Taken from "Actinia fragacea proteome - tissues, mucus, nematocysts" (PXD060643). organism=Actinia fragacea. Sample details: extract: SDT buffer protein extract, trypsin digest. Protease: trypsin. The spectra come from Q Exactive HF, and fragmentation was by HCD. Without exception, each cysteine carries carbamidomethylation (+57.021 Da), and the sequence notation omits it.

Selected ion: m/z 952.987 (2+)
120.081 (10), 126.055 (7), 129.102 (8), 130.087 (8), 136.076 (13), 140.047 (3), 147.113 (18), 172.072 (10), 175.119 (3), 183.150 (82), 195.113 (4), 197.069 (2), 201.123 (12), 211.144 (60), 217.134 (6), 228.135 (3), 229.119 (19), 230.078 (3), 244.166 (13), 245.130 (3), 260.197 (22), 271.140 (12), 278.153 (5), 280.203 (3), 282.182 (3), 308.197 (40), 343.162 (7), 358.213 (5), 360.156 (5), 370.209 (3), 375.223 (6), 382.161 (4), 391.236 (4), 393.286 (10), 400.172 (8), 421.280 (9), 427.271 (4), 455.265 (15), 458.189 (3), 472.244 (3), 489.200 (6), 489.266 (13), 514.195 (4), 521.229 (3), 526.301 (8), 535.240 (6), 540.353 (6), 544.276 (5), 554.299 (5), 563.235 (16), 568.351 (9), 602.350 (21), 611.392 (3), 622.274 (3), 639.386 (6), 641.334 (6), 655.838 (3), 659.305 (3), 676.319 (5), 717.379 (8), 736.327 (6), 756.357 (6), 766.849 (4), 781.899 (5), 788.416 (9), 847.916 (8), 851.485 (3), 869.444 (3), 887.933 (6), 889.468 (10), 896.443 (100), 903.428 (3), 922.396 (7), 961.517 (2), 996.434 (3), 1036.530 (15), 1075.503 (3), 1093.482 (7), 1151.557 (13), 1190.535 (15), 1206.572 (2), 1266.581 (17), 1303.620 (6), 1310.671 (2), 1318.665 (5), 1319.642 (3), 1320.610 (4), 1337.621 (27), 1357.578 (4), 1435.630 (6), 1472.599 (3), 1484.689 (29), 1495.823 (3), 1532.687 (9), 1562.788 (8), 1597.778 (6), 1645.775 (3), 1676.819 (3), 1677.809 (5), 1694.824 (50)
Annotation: y1+ +K = 147.113, y2+ +I = 260.197, y3+ +D = 375.223, y4+ +N = 489.266, y5+ +I = 602.350, y6+ +D = 717.379, y7+ +A = 788.416, y8+ +T = 889.468, y9+ +F = 1036.530, y10+ +D = 1151.557, y11+ +D = 1266.581, y12+ +A = 1337.621, y13+ +F = 1484.689, y14+ +I = 1597.778, y15+ +P = 1694.824, y15++ = 847.916, y16++ +P = 896.443, b2+ +LP = 211.144, b3+ +P = 308.197, b4+ +I = 421.280, b5+ +F = 568.351, b6+ +A = 639.386, b8+ +DD = 869.444, b12+ = 1303.620, b15+ +IND = 1645.775, y1-H2O+ = 129.102, y1-NH3+ = 130.087, y4-NH3+ = 472.244, y15-H2O+ = 1676.819, y15-NH3+ = 1677.809, y16-NH3++ = 887.933, a2+ = 183.150, a3+ = 280.203, a4+ = 393.286, a5+ = 540.353, a6+ = 611.392, PP internal = 195.113, DI-CO internal = 201.123, IN internal = 228.135, DI internal = 229.119, ND internal = 230.078, DIN internal = 343.162, PIF internal = 358.213, PPIF internal = 455.265, DIND internal = 458.189, PPIFA internal = 526.301, PIFAD internal = 544.276, PIFADD internal = 659.305, imm. F = 120.081
Proposed peptide: LPPIFADDFTADINDIK (confidence 99%)
PTMs: none | Calculated mass: 1903.9567 Da | Share of listed intensity explained: 73% | Protein: Uncharacterized protein LOC116297541 (LOC116297541, A0A6P8I287) | Precursor neutral mass: 1903.959 Da